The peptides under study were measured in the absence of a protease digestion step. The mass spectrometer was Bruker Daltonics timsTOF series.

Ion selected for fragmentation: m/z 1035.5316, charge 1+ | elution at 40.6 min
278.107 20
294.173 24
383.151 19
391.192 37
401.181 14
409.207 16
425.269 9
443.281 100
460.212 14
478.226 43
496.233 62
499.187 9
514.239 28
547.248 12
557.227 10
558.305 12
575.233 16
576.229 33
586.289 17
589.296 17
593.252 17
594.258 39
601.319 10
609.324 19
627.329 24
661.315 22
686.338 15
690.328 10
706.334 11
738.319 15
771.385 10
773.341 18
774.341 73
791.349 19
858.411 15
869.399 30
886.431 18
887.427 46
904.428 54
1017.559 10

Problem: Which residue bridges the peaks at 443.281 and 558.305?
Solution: The spacing of 115.024 matches aspartate (D), whose residue mass is 115.027.

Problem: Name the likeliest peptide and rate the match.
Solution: NYISDPTIL
Match confidence: very high
Lower-ranked matches: n/a

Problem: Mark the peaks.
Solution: {"y4": 443.281, "y5": 558.305, "b2": 278.107, "b3": 391.192, "b4": 478.226, "b5": 593.252, "b7": 791.349, "b8": 904.428, "y4-H2O": 425.269, "y6-H2O": 627.329, "b4-H2O": 460.212, "b5-H2O": 575.233, "b5-NH3": 576.229, "b7-H2O": 773.341, "b8-H2O": 886.431}

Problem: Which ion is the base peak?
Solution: For m/z 443.281, the assignment is y4: the last 4 residues (PTIL), charge 1+.